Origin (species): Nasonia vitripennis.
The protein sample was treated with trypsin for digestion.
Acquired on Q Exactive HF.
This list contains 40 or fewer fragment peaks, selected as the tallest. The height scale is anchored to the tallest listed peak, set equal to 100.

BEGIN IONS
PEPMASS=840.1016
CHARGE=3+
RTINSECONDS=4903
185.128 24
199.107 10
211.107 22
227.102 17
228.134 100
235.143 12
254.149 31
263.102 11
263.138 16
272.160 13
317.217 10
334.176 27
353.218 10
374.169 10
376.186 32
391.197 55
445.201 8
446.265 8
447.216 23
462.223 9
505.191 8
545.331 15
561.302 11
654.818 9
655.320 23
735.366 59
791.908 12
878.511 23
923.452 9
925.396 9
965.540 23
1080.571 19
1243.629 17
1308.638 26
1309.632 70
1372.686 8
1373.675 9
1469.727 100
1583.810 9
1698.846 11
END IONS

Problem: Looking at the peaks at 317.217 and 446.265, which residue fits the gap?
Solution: Peak-to-peak difference 129.048; matches glutamate (E), residue mass 129.043.

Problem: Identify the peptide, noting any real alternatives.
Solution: VQYVAIFDLPEYDSPHVVEGLK
Confidence: 0.99
Other candidates: n/a

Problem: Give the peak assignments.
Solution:
- 185.13: internal-AI
- 199.11: internal-PE-CO
- 211.11: b2-NH3+
- 227.10: internal-PE
- 228.13: b2+
- 235.14: internal-YV-CO
- 263.10: internal-FD
- 263.14: internal-YV
- 317.22: y3+
- 334.18: internal-YVA
- 374.17: b3-NH3+
- 376.19: internal-IFD
- 391.20: b3+
- 446.27: y4+
- 505.19: internal-PEYD
- 545.33: y5+
- 561.30: b5+
- 735.37: y13++
- 791.91: y14++
- 878.51: y8+
- 965.54: y9+
- 1080.57: y10+
- 1243.63: y11+
- 1469.73: y13+

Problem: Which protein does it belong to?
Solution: Uncharacterized protein (A0A7M7H3I1), residues 68 to 89.

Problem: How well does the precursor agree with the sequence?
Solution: The error is +1.5 ppm, given a calculated m/z of 840.1003.